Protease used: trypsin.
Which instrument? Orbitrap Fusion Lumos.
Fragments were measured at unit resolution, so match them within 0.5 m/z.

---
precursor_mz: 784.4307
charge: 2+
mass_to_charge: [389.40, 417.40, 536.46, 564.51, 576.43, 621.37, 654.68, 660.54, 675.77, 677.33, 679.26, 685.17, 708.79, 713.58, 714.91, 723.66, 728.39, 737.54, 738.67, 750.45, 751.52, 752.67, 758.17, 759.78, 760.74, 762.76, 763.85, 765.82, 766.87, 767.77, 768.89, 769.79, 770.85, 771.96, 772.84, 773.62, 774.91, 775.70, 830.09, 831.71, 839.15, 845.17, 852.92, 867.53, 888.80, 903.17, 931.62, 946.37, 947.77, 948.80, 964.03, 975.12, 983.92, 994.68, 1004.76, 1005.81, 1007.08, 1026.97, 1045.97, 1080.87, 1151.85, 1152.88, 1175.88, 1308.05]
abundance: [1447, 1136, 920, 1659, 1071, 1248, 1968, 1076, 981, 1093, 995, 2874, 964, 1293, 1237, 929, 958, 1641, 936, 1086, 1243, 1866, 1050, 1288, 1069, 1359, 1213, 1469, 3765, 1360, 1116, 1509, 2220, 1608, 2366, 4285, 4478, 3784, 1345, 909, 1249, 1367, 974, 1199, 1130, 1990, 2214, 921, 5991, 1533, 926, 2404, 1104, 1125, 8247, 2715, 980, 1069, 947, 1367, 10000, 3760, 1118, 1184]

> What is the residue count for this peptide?
A total of 15 residues.

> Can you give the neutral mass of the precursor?
Take the m/z, subtract 1.00728, multiply what remains by 2, and you get 1566.847 Da.

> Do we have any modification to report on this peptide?
Reportable modification: yes; oxidation on M14.

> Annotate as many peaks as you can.
ion	m/z
y7	737.54
y9	947.77
y10	1004.76
y11	1151.85
y13	1308.05
y13 2+	654.68
b4	417.40
b5	564.51
b8	831.71
b12	1175.88
a4	389.40
a5	536.46
y7 isotope	738.67
y9 isotope	948.80
y11 isotope	1152.88

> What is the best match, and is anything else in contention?
LFGVFGPISSAVVM[Oxidation]K, confident, 99%

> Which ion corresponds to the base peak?
At m/z 1151.85: y11, corresponding to the last 11 residues (FGPISSAVVMK), charge 1+.

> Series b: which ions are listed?
b4, b5, b8 and b12.

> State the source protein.
Polyadenylate-binding protein (SELMODRAFT_269256, D8SVF1), residues 211 to 225.